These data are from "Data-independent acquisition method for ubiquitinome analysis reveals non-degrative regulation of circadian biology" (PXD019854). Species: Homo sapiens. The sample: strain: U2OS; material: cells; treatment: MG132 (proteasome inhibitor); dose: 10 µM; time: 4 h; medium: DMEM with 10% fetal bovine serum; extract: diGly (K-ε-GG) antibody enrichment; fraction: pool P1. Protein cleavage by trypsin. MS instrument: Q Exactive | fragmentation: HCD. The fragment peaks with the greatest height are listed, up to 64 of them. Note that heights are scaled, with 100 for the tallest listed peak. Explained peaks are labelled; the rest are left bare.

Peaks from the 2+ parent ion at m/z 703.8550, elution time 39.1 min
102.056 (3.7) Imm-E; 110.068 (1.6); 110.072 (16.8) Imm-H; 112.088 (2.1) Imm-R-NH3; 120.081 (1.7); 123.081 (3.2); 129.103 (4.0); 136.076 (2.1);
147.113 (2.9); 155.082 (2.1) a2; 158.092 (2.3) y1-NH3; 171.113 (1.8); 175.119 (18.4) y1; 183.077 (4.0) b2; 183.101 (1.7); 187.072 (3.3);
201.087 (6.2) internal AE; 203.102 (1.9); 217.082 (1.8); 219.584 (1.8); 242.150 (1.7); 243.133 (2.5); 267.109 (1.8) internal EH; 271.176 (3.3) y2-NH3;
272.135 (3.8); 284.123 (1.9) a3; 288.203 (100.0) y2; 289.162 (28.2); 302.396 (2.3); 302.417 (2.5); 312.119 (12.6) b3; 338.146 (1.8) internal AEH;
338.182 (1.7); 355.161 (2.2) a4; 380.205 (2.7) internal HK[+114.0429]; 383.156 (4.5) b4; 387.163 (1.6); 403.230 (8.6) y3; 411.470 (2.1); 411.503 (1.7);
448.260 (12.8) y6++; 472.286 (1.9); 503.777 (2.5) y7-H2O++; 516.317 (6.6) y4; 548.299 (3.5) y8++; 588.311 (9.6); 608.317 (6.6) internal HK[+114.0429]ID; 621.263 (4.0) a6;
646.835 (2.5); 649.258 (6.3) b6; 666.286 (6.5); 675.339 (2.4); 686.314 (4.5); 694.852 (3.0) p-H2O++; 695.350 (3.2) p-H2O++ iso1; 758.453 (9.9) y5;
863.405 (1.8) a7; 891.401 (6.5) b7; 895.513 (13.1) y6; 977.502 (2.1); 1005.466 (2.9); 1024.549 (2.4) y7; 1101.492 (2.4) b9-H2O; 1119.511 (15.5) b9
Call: [-17.0265]-QAEAEHK[+114.0429]IDLR [0.99]
Elemental formula: C59H95N19O21; Calculated monoisotopic mass: 1405.6950 Da; Precursor error: +0.3 ppm; Protein match: Catechol O-methyltransferase domain-containing protein 1 (COMTD1, Q86VU5); Position in protein: 149-159; Organism: Homo sapiens; Neutral mass: 1405.695 Da